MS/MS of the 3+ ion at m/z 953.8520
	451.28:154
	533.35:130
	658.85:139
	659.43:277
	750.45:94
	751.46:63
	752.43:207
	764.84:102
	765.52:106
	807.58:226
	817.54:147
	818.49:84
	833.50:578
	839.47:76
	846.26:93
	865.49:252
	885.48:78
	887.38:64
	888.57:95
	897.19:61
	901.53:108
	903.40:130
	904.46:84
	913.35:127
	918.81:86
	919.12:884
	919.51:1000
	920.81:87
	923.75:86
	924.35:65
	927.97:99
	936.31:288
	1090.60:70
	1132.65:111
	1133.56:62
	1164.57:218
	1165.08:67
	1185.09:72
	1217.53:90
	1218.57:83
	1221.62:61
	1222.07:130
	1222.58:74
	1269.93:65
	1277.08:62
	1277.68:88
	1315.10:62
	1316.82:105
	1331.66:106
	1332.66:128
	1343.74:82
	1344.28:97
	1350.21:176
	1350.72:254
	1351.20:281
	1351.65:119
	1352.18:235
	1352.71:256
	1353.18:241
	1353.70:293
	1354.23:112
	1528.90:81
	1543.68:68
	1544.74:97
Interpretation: [+304.2071]-LDAGNAGWQNPDALWEPLK[+304.2071]R 90%
PTMs: a TMTpro tag on the N-terminus and a TMTpro tag on K19 | Bond coverage: 9 of 19 | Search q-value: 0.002 | Observed mass: 2858.534 Da | Peptide ends: one end was not made by the enzyme
Marked peaks:
	451.28:154 ?
	533.35:130 b2
	658.85:139 y8^2
	659.43:277 ?
	750.45:94 ?
	751.46:63 ?
	752.43:207 ?
	764.84:102 y10^2
	765.52:106 ?
	807.58:226 ?
	817.54:147 y4
	818.49:84 y4 iso1
	833.50:578 ?
	839.47:76 ?
	846.26:93 b6
	865.49:252 ?
	885.48:78 b7-18
	887.38:64 ?
	888.57:95 ?
	897.19:61 ?
	901.53:108 ?
	903.40:130 b7
	904.46:84 b7 iso1
	913.35:127 ?
	918.81:86 ?
	919.12:884 ?
	919.51:1000 ?
	920.81:87 ?
	923.75:86 ?
	924.35:65 ?
	927.97:99 ?
	936.31:288 ?
	1090.60:70 ?
	1132.65:111 y6
	1133.56:62 y6 iso1
	1164.57:218 y18^2
	1165.08:67 ?
	1185.09:72 ?
	1217.53:90 b9
	1218.57:83 b9 iso1
	1221.62:61 ?
	1222.07:130 y19^2
	1222.58:74 ?
	1269.93:65 ?
	1277.08:62 ?
	1277.68:88 ?
	1315.10:62 ?
	1316.82:105 y8
	1331.66:106 b10
	1332.66:128 ?
	1343.74:82 ?
	1344.28:97 ?
	1350.21:176 ?
	1350.72:254 ?
	1351.20:281 ?
	1351.65:119 ?
	1352.18:235 ?
	1352.71:256 ?
	1353.18:241 ?
	1353.70:293 ?
	1354.23:112 ?
	1528.90:81 y10
	1543.68:68 b12
	1544.74:97 ?

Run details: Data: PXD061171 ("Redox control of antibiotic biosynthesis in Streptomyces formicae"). Derived from Streptomyces formicae. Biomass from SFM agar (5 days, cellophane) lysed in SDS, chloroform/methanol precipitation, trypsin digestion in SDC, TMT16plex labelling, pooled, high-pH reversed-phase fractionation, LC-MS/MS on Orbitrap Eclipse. Recorded for this sample: material: whole-cell biomass; medium: SFM agar; time: 5 days growth. Digestion of the proteins employed trypsin. Tandem mass spectra were obtained on Orbitrap Eclipse by means of CID fragmentation. Low-resolution MS/MS; allow 0.5 m/z on fragment masses.